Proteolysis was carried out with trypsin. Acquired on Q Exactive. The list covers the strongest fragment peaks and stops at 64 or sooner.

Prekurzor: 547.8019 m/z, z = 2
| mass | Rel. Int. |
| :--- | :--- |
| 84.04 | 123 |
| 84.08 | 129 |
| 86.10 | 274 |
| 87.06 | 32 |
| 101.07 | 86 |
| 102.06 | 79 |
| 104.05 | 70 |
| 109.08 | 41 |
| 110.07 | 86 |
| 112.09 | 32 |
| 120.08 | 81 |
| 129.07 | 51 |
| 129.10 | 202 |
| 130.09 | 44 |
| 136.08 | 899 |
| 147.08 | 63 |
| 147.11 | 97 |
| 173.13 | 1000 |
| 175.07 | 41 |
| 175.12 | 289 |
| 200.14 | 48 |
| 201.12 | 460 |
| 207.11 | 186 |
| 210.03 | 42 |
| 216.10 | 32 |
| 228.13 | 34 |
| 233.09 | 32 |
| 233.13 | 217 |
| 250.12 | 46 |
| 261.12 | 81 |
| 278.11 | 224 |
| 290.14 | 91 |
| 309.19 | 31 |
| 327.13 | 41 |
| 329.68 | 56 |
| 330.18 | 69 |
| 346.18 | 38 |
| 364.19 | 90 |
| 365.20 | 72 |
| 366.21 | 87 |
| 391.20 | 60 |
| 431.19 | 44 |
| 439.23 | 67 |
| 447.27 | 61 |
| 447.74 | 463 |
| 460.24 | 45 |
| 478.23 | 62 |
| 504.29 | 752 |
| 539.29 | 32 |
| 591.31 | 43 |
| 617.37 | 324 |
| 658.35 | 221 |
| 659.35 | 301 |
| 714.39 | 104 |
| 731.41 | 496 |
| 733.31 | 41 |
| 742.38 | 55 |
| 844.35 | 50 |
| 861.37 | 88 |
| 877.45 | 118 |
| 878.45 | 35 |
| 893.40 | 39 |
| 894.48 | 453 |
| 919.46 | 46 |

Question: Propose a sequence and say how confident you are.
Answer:
- SLYNLGGSKR, almost certain, 99%

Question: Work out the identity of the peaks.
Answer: 175.12: y1; 447.27: y4; 504.29: y5; 617.37: y6; 309.19: y6 2+; 731.41: y7; 366.21: y7 2+; 894.48: y8; 447.74: y8 2+; 201.12: b2; 364.19: b3; 478.23: b4; 591.31: b5; 714.39: y7-NH3; 877.45: y8-NH3; 439.23: y8-NH3 2+; 346.18: b3-H2O; 173.13: a2; 539.29: p-NH3 2+; 200.14: internal-NL-CO; 228.13: internal-NL; 250.12: internal-YN-CO; 278.11: internal-YN; 391.20: internal-LYN; 84.08: Imm-K-NH3; 86.10: Imm-L/I; 87.06: Imm-N; 112.09: Imm-R-NH3; 136.08: Imm-Y

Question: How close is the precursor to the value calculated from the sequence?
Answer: The calculated m/z is 547.8013, so the error is +1.1 ppm.